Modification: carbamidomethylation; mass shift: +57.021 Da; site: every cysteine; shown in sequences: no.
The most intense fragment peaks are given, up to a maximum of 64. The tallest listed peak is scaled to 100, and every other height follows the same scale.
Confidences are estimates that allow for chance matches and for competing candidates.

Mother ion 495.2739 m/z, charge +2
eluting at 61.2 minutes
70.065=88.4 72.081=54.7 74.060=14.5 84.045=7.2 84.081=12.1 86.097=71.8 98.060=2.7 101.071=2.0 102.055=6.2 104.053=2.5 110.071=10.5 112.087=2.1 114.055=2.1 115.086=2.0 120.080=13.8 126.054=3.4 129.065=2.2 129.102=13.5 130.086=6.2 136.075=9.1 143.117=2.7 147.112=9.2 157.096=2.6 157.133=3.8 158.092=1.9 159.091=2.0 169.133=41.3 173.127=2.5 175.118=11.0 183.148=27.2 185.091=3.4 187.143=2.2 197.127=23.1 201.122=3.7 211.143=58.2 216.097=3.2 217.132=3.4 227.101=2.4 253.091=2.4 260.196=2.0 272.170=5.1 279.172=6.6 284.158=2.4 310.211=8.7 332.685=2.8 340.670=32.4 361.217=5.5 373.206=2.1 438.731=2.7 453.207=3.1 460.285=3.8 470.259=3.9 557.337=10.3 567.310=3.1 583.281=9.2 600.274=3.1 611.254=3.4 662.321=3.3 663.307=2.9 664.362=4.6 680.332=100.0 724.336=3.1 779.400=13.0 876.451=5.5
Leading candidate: LPVPSSFSR (99%)
Chemical formula: C45H72N12O13; Precursor mass error: -0.9 ppm; Matched intensity: 75%; Cleavages seen: 5 of 8; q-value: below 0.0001; Stretches of unproven order: S5-S8
Peak assignments:
70.065 → immonium P
72.081 → immonium V
86.097 → immonium L/I
112.087 → immonium R-17
120.080 → immonium F
157.096 → internal PS-28
158.092 → y1-17
169.133 → internal PV-28
175.118 → y1
183.148 → a2
185.091 → internal PS
197.127 → internal PV
211.143 → b2
284.158 → internal VPS
310.211 → b3
340.670 → y6^2
438.731 → y8^2
583.281 → y5
662.321 → y6-18
663.307 → y6-17
680.332 → y6
779.400 → y7
876.451 → y8
Likely also present: LSHDFPETPVSVR, 3+, precursor 495.26. Ions: b2 201.122, y3 361.217, b4 453.207, y4 460.285, y5 557.337, b5 600.274

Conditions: The origin of the sample is Sparus aurata. Proteolysis: trypsin. Instrument for these spectra: Q Exactive.